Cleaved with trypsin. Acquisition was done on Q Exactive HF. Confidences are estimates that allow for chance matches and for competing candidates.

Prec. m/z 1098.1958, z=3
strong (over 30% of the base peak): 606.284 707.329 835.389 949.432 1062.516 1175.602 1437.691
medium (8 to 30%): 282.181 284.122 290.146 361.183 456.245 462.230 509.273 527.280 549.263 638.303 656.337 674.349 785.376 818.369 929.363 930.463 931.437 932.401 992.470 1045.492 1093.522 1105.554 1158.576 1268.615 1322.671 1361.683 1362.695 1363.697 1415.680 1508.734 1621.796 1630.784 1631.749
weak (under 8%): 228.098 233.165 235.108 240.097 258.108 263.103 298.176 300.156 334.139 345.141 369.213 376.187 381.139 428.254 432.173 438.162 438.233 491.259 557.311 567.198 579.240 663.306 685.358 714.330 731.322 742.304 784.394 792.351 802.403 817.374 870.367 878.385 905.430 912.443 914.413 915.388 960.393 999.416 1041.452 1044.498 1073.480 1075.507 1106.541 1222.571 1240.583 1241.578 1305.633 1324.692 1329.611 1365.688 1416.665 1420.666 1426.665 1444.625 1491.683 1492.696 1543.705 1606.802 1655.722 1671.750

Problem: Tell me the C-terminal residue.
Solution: Arginine (R)

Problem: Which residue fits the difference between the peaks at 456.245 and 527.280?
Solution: gap=71.035; residue=alanine (A); residue mass=71.037

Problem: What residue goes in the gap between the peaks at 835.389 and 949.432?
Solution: For a gap of 114.043, the match is asparagine (N), with residue mass 114.043.

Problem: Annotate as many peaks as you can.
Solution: y_9 949.432, y_10 1062.516, y_7 707.329, y_6 606.284, y_11 1175.602, y_8 835.389, y_13 1437.691, y_14 1508.734, y_12 1322.671, y_9-NH3 932.401, y_5 549.263, y_4 462.230, b_5 456.245, b_7 674.349, y_10-NH3 1045.492, b_6 527.280, b_7-H2O 656.337, b_6-H2O 509.273, y_2 290.146, y_11-NH3 1158.576, y_3 361.183, int. PIA 282.181, b_10 1093.522, y_15 1621.796, b_9 930.463, b_8-NH3 785.376, y_8-NH3 818.369, int. SSEQ 432.173, b_10-H2O 1075.507, int. SEQ 345.141, b_8 802.403, b_11 isotope 1241.578, b_14 1543.705, b_8-H2O 784.394, y_8-H2O 817.374, b_5-H2O 438.233, y_13-NH3 1420.666, int. PIAFQ 557.311, b_11 1240.583, b_9-H2O 912.443, int. SPI 298.176, b_3-H2O 228.098, int. EQ-H2O 240.097, int. ADF 334.139, int. LAD 300.156, y_12-NH3 1305.633, int. FS 235.108, b_11-H2O 1222.571, b_15 1671.750, int. SPIA 369.213, int. DF 263.103, int. DFL 376.187, int. EQ 258.108, y_10-H2O 1044.498

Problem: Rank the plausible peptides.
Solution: {"GTSPIAFQQYFSSEQLADFLLNQTGSTADR": "very high, 99%"}

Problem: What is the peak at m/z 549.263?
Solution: At m/z 549.263 the ion is y_5, which denotes the last 5 residues (STADR), charge 1+.

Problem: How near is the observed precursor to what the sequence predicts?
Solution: Computed m/z 1098.1967, giving -0.9 ppm error.

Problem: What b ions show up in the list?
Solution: b5, b6, b7, b8, b9, b10, b11, b14 and b15.